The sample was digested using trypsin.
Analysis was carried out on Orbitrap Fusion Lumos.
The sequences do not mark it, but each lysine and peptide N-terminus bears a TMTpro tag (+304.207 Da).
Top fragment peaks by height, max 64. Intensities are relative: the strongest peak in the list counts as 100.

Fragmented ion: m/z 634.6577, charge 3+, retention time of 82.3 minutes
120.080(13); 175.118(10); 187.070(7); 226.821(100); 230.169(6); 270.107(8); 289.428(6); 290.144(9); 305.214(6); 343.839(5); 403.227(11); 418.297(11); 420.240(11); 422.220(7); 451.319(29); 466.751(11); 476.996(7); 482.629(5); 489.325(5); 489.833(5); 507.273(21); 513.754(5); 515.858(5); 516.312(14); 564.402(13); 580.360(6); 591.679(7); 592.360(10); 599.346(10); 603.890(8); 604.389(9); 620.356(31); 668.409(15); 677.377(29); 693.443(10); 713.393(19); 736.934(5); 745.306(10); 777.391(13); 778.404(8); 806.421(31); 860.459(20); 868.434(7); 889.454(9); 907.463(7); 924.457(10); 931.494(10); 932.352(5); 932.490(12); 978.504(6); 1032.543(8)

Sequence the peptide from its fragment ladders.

The neutral mass of the precursor (m/z 634.6577, 3+) is 1900.951 Da.

In the y series, reading runs from the C-terminus and begins at water plus a proton (19.018):
y1 175.118: +156.100 = R
y2 290.144: +115.026 = D
y3 403.227: +113.083 = L/I
y4 516.312: +113.085 = L/I
y6 777.391: +261.079 = a gap that could be M(+15.99) + N
y7 924.457: +147.066 = F
Remainder from the last y ion to MH+: 977.50 = a gap, not read here

b series, N-terminal residue first, counted from a proton (1.007):
b1 420.240: +419.233 = D with the terminal +304.21
b2 507.273: +87.033 = S
b3 620.356: +113.083 = L/I
b4 677.377: +57.021 = G
b5 806.421: +129.044 = E
b6 907.463: +101.042 = T
b7 978.504: +71.041 = A

Reading, N- to C-terminus: DSLGETAF[gap 261.079]LLDR (unresolved stretches are given as masses). L is written for L/I.

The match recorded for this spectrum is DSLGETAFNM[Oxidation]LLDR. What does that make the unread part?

261.079 = NM[Oxidation] (calculated 261.078)
Peptide mass: 1900.953 Da (calculated).

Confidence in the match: confident
Peak identities: 620.356: b3, 806.421: b5, 677.377: b4, 507.273: b2, 860.459: y7-CH4SO, 713.393: y6-CH4SO, 516.312: y4, 120.080: imm F, 777.391: y6, 932.490: y8-CH4SO iso1, 403.227: y3, 420.240: b1, 931.494: y8-CH4SO, 924.457: y7, 175.118: y1, 592.360: a3, 599.346: y5-CH4SO, 290.144: y2, 889.454: b6-H2O, 1032.543: y9-CH4SO, 907.463: b6, 305.214: whole tag, 978.504: b7